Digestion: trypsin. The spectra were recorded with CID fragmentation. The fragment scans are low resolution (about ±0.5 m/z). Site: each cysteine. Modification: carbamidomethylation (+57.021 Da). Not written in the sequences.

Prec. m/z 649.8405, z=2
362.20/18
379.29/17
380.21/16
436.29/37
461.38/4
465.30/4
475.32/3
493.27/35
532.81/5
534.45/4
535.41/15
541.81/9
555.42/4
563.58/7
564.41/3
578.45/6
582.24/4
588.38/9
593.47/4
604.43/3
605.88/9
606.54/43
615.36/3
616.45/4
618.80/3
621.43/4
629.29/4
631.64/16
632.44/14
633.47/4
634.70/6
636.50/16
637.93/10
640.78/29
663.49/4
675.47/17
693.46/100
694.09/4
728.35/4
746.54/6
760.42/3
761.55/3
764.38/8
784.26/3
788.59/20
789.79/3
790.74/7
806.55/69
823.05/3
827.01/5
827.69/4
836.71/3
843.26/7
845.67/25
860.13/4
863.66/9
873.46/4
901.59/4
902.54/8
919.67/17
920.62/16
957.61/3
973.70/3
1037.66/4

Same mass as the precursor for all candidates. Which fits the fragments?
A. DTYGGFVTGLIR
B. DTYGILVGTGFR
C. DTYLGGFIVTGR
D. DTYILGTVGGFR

Choose D, DTYILGTVGGFR. Matching b and y ions: 4 for A, 7 for B, 5 for C and 15 for D.

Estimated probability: 99%
Matched peaks: b3-H2O = 362.20, y3 = 379.29, b3 = 380.21, y4 = 436.29, a4 = 465.30, b4-H2O = 475.32, b4 = 493.27, y5 = 535.41, y10++ = 541.81, a5 = 578.45, b5-H2O = 588.38, b5 = 606.54, y6 = 636.50, p-H2O++ = 640.78, b6 = 663.49, y7-H2O = 675.47, y7 = 693.46, b7-H2O = 746.54, b7 = 764.38, y8-H2O = 788.59, y8-H2O M+1 = 789.79, y8 = 806.55, b8 = 863.66, y9-H2O = 901.59, b9-H2O = 902.54, y9 = 919.67